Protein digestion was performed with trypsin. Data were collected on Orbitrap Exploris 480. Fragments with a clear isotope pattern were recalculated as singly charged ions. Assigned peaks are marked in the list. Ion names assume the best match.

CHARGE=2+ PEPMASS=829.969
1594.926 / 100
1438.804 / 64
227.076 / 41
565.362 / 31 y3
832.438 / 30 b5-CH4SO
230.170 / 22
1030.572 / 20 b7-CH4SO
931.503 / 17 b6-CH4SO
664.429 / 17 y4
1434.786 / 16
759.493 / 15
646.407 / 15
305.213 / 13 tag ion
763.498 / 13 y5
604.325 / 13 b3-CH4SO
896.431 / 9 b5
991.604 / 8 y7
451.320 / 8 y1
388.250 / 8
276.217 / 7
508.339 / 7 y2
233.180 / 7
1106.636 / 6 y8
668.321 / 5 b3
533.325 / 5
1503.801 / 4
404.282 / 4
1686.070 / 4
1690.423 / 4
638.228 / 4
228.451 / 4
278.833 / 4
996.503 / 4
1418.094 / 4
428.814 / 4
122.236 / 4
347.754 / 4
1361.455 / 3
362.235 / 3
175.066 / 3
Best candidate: [TMTpro]-M[Oxidation]TDVEVVGGK[TMTpro], secure, 99%
Monoisotopic mass: 1657.9206 Da